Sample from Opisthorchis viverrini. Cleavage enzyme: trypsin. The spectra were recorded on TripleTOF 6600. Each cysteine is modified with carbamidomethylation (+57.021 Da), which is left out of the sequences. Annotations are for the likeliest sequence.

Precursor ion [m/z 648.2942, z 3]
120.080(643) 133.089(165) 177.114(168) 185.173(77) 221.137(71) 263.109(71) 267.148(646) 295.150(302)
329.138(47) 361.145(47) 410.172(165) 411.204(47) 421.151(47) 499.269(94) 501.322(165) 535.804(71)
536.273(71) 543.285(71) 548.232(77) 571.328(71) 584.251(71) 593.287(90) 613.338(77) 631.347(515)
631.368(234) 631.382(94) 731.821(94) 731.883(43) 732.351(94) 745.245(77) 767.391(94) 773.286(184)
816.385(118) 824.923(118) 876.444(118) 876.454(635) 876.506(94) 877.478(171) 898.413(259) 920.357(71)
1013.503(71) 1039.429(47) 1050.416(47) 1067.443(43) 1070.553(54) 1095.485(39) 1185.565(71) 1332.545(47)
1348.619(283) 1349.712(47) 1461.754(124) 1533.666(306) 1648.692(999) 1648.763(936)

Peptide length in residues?
17 residues.

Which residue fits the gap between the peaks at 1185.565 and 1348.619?
The spacing comes out at 163.054. That corresponds to tyrosine (Y), residue mass 163.063.

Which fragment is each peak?
120.08	immonium F
267.15	a2
410.17	b3
501.32	y5
593.29	y11++
876.45	y8
898.41	y16++
1013.50	y9
1039.43	a9
1050.42	b9-NH3
1067.44	b9
1070.55	y10
1185.57	y11
1348.62	y12
1648.76	y15

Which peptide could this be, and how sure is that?
FFDANYDGHPYDALAAR
ID confidence: 99%